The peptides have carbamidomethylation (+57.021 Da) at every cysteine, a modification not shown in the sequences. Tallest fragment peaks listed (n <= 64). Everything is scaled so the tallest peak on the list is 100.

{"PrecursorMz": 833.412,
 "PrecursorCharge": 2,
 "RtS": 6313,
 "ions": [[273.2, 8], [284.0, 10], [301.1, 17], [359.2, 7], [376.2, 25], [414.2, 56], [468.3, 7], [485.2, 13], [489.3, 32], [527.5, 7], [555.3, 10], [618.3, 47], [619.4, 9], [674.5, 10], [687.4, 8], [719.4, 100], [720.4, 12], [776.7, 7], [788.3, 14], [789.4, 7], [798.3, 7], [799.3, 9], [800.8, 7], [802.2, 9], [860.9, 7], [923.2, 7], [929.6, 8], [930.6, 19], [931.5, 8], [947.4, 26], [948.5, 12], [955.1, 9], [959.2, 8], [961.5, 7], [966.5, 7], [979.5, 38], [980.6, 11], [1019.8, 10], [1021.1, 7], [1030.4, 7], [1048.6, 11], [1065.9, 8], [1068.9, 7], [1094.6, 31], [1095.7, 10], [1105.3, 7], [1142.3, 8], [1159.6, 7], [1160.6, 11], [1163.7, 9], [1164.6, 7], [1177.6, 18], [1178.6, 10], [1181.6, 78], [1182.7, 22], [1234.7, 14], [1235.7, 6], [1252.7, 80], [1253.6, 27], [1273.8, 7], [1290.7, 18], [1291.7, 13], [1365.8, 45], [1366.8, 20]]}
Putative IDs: {"NWLASDFLTEINSR": "99%"}
Modified residues: none; Calculated mass: 1664.8158 Da; Explained intensity: 81%; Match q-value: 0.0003; From protein: P95 outer membrane protein (P95, Q601C2); Taxon: Mesomycoplasma hyopneumoniae; Stretches of unproven order: F7-L8, N12-R14
What each peak is: 273.2 (a2) | 284.0 (b2-NH3) | 301.1 (b2) | 359.2 (y3-NH3) | 376.2 (y3) | 414.2 (b3) | 468.3 (b4-NH3) | 485.2 (b4) | 489.3 (y4) | 555.3 (b5-NH3) | 618.3 (y5) | 619.4 (y5+i) | 674.5 (y12-H2O^2) | 687.4 (b6) | 719.4 (y6) | 720.4 (y6+i) | 776.7 (y13^2) | 929.6 (b8-H2O) | 947.4 (b8) | 948.5 (b8+i) | 961.5 (y8-H2O) | 979.5 (y8) | 980.6 (y8+i) | 1030.4 (b9-H2O) | 1048.6 (b9) | 1094.6 (y9) | 1095.7 (y9+i) | 1159.6 (b10-H2O) | 1177.6 (b10) | 1178.6 (b10+i) | 1181.6 (y10) | 1182.7 (y10+i) | 1234.7 (y11-H2O) | 1235.7 (y11-H2O+i) | 1252.7 (y11) | 1253.6 (y11+i) | 1290.7 (b11) | 1291.7 (b11+i) | 1365.8 (y12) | 1366.8 (y12+i)

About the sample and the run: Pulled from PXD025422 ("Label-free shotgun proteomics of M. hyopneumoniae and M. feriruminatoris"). Organisms in this study: Mesomycoplasma hyopneumoniae 232 and Mycoplasma feriruminatoris. Sample conditions: strain: 232; material: cells; medium: Hayflick medium without glucose with 0.5% sodium pyruvate; time: 48 h growth. Enzyme: trypsin. MS2 spectra: CID, acquired on LTQ Orbitrap Velos. The fragment scans are low resolution (about ±0.5 m/z).